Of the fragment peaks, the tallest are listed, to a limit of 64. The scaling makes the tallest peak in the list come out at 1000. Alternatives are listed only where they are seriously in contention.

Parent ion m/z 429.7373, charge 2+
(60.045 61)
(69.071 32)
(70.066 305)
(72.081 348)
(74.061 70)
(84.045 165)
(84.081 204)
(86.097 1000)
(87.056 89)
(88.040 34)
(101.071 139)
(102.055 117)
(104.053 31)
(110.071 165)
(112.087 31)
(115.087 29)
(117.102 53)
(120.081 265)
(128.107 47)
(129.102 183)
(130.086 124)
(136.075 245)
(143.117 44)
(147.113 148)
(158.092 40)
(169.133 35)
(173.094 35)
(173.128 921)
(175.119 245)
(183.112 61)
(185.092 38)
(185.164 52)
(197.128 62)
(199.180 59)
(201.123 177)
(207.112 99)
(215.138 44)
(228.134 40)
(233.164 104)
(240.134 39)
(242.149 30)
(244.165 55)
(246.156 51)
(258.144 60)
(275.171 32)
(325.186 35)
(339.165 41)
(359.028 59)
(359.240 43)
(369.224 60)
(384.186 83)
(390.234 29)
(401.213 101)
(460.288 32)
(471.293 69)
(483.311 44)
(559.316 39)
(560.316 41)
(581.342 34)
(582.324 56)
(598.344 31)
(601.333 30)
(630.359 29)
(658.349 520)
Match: SIGSLPER (90%)
Mods: none
Calculated monoisotopic mass: 857.4607 Da
Precursor mass error: -0.7 ppm
Intensity explained: 52%
Source protein: G protein-regulated inducer of neurite outgrowth 1 (Gprin1, Q3UNH4)
Residues: 665-672
Order not fixed by the main ion series: S1-I2, S4-L5, P6-E7
Peak labels: y1 at 175.119 | y3 at 401.213 | y5 at 601.333 | y6 at 658.349 | b2 at 201.123 | b3 at 258.144 | y1-NH3 at 158.092 | y3-NH3 at 384.186 | b2-H2O at 183.112 | b3-H2O at 240.134 | a1 at 60.045 | a2 at 173.128 | P immonium at 70.066 | E-H2O immonium at 84.045 | L/I immonium at 86.097 | E immonium at 102.055 | R-NH3 immonium at 112.087

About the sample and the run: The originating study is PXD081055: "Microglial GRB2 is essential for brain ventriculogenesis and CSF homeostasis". The sample originates from Mus musculus. Sample details: material: whole brain; genotype: wild type (Grb2 fl/fl control). Proteins were subjected to digestion with trypsin. Which instrument and fragmentation? Q Exactive Plus and HCD.